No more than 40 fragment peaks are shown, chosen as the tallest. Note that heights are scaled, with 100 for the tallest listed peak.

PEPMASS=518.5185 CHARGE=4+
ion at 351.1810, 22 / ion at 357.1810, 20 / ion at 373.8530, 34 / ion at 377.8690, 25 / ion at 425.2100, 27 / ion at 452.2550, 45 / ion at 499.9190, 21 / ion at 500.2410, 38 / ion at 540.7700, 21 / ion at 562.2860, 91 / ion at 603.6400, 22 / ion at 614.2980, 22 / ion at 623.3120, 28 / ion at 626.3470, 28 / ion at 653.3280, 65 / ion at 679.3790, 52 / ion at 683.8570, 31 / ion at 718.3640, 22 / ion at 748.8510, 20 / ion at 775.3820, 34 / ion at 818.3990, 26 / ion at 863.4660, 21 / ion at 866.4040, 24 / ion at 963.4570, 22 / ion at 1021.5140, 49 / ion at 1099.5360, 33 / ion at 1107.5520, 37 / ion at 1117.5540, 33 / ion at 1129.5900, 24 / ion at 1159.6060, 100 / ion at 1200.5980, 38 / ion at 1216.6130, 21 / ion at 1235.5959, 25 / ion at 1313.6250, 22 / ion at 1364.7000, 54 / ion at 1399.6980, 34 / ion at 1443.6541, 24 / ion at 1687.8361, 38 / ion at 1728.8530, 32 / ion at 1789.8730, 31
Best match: FVHTSVHGVGHSFVQSAFK, 90%
Calculated mass: 2070.0435 Da
Precursor mass error: +0.7 ppm
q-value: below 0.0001
Protein: Phosphopentomutase (PGM2, Q96G03)
Neutral mass: 2070.045 Da
Peak labels:
452.2550 y4
614.2980 b12-H2O++
623.3120 b12++
653.3280 b6-H2O
679.3790 y6
1021.5140 b10
1107.5520 y10
1687.8361 y16

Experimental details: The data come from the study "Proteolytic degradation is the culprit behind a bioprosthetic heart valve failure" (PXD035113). This sample is of Homo sapiens origin. The peptides result from digestion with trypsin. Spectra from maXis.